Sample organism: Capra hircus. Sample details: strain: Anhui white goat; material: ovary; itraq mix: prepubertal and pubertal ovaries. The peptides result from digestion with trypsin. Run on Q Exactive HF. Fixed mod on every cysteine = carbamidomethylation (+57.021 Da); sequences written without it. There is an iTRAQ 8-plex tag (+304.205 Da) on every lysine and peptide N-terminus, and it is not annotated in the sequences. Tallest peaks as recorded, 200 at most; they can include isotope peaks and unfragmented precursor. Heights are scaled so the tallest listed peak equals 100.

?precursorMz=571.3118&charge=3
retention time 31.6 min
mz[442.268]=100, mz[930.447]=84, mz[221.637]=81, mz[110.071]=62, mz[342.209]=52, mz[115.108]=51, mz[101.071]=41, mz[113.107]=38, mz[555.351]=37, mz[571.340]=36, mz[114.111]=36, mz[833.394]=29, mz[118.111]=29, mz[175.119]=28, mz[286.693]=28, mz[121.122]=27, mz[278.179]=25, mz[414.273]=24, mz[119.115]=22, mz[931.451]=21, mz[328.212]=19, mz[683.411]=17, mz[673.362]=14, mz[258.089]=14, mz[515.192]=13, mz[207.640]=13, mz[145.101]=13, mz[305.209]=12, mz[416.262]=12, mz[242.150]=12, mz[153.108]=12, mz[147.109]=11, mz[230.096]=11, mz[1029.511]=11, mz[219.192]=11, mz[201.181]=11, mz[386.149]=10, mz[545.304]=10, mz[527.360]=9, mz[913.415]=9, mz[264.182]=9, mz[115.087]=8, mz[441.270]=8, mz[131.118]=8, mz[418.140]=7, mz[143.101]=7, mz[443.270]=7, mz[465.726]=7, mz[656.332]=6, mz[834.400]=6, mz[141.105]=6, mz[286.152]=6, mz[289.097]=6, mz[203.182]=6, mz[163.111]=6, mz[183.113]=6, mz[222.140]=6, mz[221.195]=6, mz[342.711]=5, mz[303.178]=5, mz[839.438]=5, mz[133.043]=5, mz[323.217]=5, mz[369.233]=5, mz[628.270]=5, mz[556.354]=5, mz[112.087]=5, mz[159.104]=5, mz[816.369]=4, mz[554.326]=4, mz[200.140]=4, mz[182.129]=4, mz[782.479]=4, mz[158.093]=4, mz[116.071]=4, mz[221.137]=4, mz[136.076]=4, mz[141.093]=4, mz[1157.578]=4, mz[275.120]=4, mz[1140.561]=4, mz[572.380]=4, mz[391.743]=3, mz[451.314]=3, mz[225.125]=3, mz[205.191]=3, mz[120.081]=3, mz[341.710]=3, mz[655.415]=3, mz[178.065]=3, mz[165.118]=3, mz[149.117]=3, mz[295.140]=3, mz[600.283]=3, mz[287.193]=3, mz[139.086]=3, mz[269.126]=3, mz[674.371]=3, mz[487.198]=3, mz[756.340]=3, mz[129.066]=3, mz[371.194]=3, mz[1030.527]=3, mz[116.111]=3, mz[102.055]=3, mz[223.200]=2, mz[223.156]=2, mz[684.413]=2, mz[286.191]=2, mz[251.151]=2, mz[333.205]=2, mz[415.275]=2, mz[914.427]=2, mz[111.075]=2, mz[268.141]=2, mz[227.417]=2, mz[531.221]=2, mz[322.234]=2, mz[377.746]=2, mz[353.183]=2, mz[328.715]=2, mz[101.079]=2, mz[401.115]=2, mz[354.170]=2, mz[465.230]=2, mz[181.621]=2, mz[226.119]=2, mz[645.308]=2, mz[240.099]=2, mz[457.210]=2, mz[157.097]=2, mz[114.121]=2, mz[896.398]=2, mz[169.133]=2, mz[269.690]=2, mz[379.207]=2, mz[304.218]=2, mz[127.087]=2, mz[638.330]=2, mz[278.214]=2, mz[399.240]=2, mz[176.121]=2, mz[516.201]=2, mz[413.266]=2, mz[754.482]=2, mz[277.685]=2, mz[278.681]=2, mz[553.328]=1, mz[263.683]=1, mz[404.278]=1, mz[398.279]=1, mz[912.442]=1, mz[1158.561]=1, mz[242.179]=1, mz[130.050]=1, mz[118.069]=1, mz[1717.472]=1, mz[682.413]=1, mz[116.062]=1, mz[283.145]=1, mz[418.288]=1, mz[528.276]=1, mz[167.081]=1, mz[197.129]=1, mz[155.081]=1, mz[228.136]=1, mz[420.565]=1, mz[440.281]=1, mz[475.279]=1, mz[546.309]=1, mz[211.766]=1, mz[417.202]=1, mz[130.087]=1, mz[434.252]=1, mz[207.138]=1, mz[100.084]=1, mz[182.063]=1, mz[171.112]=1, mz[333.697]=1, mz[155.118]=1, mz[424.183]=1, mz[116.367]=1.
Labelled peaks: b1 at 442.268; y7 at 930.447; b1²⁺ at 221.637; immonium H at 110.071; b3²⁺ at 342.209; reporter at 115.108; immonium Q at 101.071; reporter at 113.107; b2 at 555.351; reporter at 114.111; y6 at 833.394; reporter at 118.111; y1 at 175.119; reporter at 121.122; b2²⁺ at 278.179; a1 at 414.273; reporter at 119.115; y7 isotope at 931.451; b3 at 683.411; y5 at 673.362; int PC at 258.089; int PCQE at 515.192; y3 at 416.262; int LQ at 242.150; int PC-CO at 230.096; y8 at 1029.511; int PCQ at 386.149; y4 at 545.304; a2 at 527.360; y7-NH3 at 913.415; int CQE at 418.140; b1 isotope at 443.270; y7²⁺ at 465.726; y5-NH3 at 656.332; y6 isotope at 834.400; y2-NH3 at 286.152; int CQ at 289.097; b1²⁺ isotope at 222.140; b3²⁺ isotope at 342.711; y2 at 303.178; immonium C(cam) at 133.043; int PCQEL at 628.270; b2 isotope at 556.354; immonium R-NH3 at 112.087; y6-NH3 at 816.369; int QV-CO at 200.140; b4 at 782.479; y1-NH3 at 158.093; y9 at 1157.578; y9-NH3 at 1140.561; b4²⁺ at 391.743; a3 at 655.415; y5 isotope at 674.371; int QEL at 371.194; reporter at 116.111; immonium E at 102.055; b3 isotope at 684.413; b3-H2O²⁺ at 333.205; a1 isotope at 415.275; immonium H isotope at 111.075; int CQEL at 531.221; int QEL-H2O at 353.183; y7-NH3²⁺ at 457.210; reporter at 114.121; int VP-CO at 169.133; y3-NH3 at 399.240; y1 isotope at 176.121; int PCQE isotope at 516.201; a4 at 754.482; b2²⁺ isotope at 278.681; y7-H2O at 912.442; y4-NH3 at 528.276; int VP at 197.129; int QV at 228.136; y4 isotope at 546.309; y6²⁺ at 417.202; b3-NH3²⁺ at 333.697
Proposed sequence: HLQVPCQELQR - near certain
PTMs: only the fixed ones
Error: -0.4 ppm
Explained intensity: 72%
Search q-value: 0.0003
Neutral mass: 1710.914 Da